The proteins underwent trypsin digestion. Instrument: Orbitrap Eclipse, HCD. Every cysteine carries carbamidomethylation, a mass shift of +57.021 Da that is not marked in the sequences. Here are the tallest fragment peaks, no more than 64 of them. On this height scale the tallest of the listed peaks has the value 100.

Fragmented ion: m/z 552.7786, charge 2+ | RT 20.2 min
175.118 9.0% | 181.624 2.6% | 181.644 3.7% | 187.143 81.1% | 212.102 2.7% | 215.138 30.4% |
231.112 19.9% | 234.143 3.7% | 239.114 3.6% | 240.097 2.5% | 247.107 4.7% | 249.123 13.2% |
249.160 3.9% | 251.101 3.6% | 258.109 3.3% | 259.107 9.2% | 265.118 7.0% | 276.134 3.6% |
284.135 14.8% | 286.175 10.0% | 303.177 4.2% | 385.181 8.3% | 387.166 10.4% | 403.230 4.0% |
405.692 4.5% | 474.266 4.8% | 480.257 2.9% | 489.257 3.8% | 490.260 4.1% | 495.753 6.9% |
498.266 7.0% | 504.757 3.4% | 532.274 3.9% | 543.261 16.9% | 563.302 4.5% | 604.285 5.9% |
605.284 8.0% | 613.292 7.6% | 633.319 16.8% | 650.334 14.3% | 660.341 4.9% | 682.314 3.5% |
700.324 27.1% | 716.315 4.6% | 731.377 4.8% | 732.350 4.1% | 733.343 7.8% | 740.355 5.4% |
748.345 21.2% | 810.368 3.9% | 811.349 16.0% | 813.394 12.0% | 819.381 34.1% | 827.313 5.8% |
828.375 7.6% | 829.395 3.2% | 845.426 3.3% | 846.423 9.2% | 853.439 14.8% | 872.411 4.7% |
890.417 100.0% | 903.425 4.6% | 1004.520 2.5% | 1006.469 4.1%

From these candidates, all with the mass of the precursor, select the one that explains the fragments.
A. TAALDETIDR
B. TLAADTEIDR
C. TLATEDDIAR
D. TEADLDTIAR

Choice B, TLAADTEIDR. Ion types: b and y; matched: 4 for A, 9 for B, 6 for C and 1 for D.

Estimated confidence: secure
Assigned peaks: 890.417 is y_8+ | 187.143 is a_2+ | 819.381 is y_7+ | 215.138 is b_2+ | 748.345 is y_6+ | 633.319 is y_5+ | 286.175 is b_3+ | 175.118 is y_1+ | 872.411 is y_8-H2O+ | 403.230 is y_3+ | 532.274 is y_4+ | 258.109 is internal-AAD